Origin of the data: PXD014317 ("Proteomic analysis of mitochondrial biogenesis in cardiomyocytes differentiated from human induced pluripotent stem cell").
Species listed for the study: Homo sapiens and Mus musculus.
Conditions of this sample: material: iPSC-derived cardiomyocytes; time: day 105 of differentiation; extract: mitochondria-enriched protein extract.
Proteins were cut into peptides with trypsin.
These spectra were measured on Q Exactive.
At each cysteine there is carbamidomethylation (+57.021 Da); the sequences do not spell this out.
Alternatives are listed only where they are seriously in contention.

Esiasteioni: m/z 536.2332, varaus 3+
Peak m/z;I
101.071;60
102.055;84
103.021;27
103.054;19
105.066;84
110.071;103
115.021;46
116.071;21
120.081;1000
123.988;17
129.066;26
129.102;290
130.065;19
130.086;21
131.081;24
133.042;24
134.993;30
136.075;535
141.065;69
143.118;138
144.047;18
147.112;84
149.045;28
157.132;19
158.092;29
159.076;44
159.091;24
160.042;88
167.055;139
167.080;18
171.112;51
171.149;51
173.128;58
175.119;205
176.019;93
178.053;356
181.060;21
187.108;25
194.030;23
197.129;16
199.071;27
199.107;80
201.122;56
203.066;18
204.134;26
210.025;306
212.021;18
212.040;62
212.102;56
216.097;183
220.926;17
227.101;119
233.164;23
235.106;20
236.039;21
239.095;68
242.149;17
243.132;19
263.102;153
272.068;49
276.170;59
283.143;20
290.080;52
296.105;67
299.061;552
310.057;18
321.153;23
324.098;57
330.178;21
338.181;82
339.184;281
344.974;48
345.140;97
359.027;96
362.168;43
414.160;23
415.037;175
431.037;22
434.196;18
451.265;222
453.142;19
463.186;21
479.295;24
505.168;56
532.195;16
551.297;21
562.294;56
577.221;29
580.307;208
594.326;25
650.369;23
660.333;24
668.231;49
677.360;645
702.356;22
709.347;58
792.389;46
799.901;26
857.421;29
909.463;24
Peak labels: {"imm(Q)": 101.071, "imm(E)": 102.055, "imm(F)": 120.081, "imm(C(cam))": 133.042, "imm(Y)": 136.075, "y1-NH3": 158.092, "y1": 175.119, "b2-NH3": 199.071, "int PE-CO": 199.107, "b2": 216.097, "int PE": 227.101, "int FD-CO": 235.106, "int EL": 243.132, "int FD": 263.102, "int EC-H2O": 272.068, "int EC": 290.080, "int CY-CO": 296.105, "y2-NH3": 321.153, "int CY": 324.098, "y5-H2O^2+": 330.178, "y2": 338.181, "y5^2+": 339.184, "b3": 345.140, "y3": 451.265, "int ECY": 453.142, "b4": 505.168, "y4-H2O": 562.294, "y4": 580.307, "y5-NH3": 660.333, "b5": 668.231, "y5": 677.360, "y6": 792.389}
Proposed peptide: SQECYFDPELYR
Assignment confidence: 99%
PTMs: only the fixed ones; Calculated mass: 1605.6770 Da; Error: +0.5 ppm; Explained intensity: 52%; Observed mass: 1605.678 Da; Order taken from the database: S1-Q2